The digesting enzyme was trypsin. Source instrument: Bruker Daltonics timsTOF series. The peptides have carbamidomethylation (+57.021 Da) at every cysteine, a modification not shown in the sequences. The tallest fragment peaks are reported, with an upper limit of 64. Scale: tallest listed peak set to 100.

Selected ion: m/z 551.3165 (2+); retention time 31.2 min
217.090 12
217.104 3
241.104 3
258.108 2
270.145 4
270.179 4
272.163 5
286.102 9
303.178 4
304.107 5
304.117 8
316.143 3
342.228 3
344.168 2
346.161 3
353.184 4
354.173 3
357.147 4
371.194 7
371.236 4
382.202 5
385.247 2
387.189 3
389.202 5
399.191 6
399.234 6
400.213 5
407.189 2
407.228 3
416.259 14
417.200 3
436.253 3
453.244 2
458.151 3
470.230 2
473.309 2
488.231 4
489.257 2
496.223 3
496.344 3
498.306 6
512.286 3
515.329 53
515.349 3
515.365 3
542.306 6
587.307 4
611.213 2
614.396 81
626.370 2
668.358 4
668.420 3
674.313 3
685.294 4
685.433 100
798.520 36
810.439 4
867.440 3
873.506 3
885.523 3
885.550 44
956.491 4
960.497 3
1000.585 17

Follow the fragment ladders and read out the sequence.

Taking the precursor at m/z 551.3165 with its charge of 2+, we get a neutral mass of 1100.618 Da.

Reading from the C-terminal end, the y series starts at water plus a proton (19.018):
y2 303.178: +284.160 = a mass that would fit Q + R
y3 416.259: +113.081 = L/I
y4 515.329: +99.070 = V
y5 614.396: +99.067 = V
y6 685.433: +71.037 = A
y7 798.520: +113.087 = L/I
y8 885.550: +87.030 = S
y9 1000.585: +115.035 = D
From the last y ion to the whole peptide (MH+): 101.04 = T

b ions: N-terminus first, starting mass one proton (1.007):
b? 304.117: +303.110 = a gap that this step does not resolve
b? 417.200: +113.083 = L/I
b? 488.231: +71.031 = A
b? 587.307: +99.076 = V

Combined: TDSLAVVL<gap 284.160>. These steps give only the mass of each gap. Any L could be I.

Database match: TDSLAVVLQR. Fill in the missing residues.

- QR: calculated 284.160, observed 284.160
Peptide mass: 1100.619 Da (calculated).

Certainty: 99%
Peak assignments: 270.179 is internal-AVV, 286.102 is b3-H2O+, 303.178 is y2+, 304.117 is b3+, 387.189 is internal-DSLA, 389.202 is a4+, 399.191 is b4-H2O+, 399.234 is y3-NH3+, 416.259 is y3+, 417.200 is b4+, 470.230 is b5-H2O+, 488.231 is b5+, 498.306 is y4-NH3+, 515.329 is y4+, 542.306 is prec-H2O++, 587.307 is b6+, 614.396 is y5+, 668.358 is b7-H2O+, 668.420 is y6-NH3+, 685.433 is y6+, 798.520 is y7+, 885.550 is y8+, 1000.585 is y9+